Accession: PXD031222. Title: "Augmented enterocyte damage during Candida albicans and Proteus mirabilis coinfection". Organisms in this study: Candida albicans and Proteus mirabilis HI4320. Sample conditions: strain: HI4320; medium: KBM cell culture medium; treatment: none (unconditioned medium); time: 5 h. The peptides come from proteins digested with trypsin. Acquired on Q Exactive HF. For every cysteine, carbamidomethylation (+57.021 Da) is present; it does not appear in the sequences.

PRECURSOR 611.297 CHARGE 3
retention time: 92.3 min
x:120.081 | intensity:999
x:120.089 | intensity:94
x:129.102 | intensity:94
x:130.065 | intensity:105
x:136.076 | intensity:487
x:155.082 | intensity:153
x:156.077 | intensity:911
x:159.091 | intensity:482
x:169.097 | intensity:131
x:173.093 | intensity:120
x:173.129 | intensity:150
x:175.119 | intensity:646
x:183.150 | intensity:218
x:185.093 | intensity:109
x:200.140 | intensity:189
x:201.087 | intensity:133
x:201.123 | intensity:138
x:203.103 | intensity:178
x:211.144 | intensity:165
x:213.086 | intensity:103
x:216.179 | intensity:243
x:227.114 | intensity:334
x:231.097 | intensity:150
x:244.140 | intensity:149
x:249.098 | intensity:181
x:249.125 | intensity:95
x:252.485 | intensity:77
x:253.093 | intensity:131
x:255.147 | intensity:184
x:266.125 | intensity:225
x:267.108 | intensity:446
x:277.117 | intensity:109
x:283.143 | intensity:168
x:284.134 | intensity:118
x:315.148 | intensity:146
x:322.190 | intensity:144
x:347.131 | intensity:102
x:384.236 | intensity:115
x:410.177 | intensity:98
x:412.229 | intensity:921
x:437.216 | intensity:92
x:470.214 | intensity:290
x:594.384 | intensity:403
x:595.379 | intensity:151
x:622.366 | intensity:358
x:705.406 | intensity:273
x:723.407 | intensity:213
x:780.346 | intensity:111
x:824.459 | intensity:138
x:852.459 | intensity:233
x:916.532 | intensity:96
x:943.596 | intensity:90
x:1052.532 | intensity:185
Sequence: SRPAPITEAEFYWQH
Match confidence: confident
Mods: none; Elemental formula: C85H118N22O24; Monoisotopic mass: 1830.8689 Da; Backbone bonds with an ion: 10 of 14; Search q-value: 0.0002; Protein: Transaldolase (tal, B4F2V2); Location: 271-285; Peptide ends: one end was not made by the enzyme
Labelled peaks:
  120.081 Imm-F
  136.076 Imm-Y
  156.077 y1
  159.091 Imm-W
  169.097 PA internal
  173.093 EA-CO internal
  183.150 PI-CO internal
  201.087 EA internal
  203.103 TE-CO internal
  211.144 PI internal
  213.086 TE-H2O internal
  227.114 b2-NH3
  231.097 TE internal
  244.140 b2
  249.125 EF-CO internal
  255.147 b5++
  266.125 y2-H2O
  267.108 y2-NH3
  277.117 EF internal
  284.134 y2
  384.236 a4
  412.229 b4
  470.214 y3
  622.366 b6
  705.406 b7-H2O
  723.407 b7
  780.346 y5
  824.459 a8
  852.459 b8
  1052.532 b10